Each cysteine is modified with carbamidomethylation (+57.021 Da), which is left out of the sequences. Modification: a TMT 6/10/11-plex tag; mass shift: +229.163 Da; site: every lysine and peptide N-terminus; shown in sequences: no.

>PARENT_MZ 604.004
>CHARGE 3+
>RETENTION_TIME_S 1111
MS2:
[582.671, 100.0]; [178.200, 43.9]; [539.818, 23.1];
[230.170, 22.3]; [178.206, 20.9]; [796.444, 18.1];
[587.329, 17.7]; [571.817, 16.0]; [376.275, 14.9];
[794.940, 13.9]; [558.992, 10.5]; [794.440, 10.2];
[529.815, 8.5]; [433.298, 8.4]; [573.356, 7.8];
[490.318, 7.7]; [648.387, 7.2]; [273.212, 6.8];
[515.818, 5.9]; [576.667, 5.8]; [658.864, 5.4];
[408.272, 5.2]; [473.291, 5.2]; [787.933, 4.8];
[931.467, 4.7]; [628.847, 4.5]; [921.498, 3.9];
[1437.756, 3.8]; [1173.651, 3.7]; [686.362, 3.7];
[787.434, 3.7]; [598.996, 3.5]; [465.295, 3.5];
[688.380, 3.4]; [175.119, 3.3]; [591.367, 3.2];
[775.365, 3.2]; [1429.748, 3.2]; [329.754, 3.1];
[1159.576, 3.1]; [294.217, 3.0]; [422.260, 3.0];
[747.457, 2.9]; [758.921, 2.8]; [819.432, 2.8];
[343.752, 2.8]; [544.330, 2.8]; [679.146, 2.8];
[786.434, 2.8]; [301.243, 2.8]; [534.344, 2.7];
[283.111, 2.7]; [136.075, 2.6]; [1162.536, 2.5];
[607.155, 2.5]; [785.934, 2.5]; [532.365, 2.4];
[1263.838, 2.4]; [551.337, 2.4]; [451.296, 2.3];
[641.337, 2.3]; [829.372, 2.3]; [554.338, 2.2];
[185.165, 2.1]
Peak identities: {"376.275": "y1", "490.318": "y2", "294.217": "b1^2+", "343.752": "b2^2+", "408.272": "b3^2+", "465.295": "b4^2+", "529.815": "b5^2+", "1173.651": "b6", "587.329": "b6^2+", "473.291": "y2-NH3", "573.356": "y3-CH4SO", "688.380": "y4-CH4SO", "931.467": "y6-CH4SO", "1159.576": "y8-CH4SO", "582.671": "p-CH4SO^3+", "230.170": "cleaved tag"}
Candidate: KVENEDM[Oxidation]NK, 0.90
Mods: oxidation on M7
Elemental formula: C68[13C]12H135N16[15N]3O25S
Bonds covered: 8 of 8
Protein: Septin-2 (Septin2, P42208)
Position in protein: 310-318
Taxon: Mus musculus
Precursor neutral mass: 1808.990 Da
Stretches of unproven order: none

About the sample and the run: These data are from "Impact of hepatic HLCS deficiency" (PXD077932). The analysed material came from Mus musculus. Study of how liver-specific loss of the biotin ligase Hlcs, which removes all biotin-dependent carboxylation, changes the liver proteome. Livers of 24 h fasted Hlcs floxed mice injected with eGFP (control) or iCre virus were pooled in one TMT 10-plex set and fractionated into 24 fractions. Experimental condition: run type: fraction series; material: liver; genotype: Hlcs floxed; time: 24 h fasted; tmt mix: eGFP-injected control and iCre-injected Hlcs liver knockout; fraction: 2. The digest was prepared with trypsin. MS/MS on Orbitrap Fusion Lumos, fragmentation by HCD.